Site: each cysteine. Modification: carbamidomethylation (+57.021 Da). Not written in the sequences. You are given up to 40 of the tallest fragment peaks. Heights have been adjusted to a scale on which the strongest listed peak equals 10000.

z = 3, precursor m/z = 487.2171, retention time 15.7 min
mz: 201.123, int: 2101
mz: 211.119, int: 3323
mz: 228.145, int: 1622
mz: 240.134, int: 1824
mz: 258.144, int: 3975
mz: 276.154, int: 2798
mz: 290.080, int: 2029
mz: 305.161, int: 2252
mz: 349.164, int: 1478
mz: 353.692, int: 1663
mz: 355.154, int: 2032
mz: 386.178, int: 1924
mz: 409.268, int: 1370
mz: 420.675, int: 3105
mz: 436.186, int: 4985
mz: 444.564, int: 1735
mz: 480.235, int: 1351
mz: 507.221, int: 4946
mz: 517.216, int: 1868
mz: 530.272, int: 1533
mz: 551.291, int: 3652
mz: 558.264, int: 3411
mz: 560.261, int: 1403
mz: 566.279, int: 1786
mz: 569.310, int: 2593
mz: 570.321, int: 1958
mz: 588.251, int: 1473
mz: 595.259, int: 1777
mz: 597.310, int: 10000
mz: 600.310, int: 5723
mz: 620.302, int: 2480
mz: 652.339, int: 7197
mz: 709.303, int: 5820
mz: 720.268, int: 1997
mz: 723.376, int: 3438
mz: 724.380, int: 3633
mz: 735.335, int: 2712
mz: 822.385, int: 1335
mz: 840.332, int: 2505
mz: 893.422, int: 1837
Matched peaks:
m/z 276.154: y2 +EK
m/z 436.186: y3 +C
m/z 507.221: y4 +A
m/z 620.302: y5 +L
m/z 735.335: y6 +D
m/z 517.216: b4
m/z 588.251: b5 +A
m/z 840.332: b7 +HD
m/z 420.675: b7++
m/z 258.144: y2-H2O
m/z 560.261: a5
m/z 386.178: int. NDR
Assignment: MNDRAHDLACEK (confidence 0.99)
Mods: only the fixed ones
Formula: C57H94N20O21S2
Error: -3.4 ppm
Bonds covered: 7 of 11
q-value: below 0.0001
Source protein: Calpain-like cysteine peptidase (LMXM_27_0490, E9AYV1)
Measured neutral mass: 1458.629 Da
Apparently also in the isolation window: ARPASNHATSAAFR [z=3] - b2 228.145, y5 551.291, b6 597.310, y6 652.339, y7 723.376

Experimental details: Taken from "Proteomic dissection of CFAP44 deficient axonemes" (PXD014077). Taxonomy: Leishmania mexicana MHOM/GT/2001/U1103. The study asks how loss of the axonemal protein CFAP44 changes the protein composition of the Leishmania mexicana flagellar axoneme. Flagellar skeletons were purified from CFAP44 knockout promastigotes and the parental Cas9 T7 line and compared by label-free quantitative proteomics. Protein digestion was performed with trypsin. For these measurements the instrument was Q Exactive and fragmentation was done by HCD.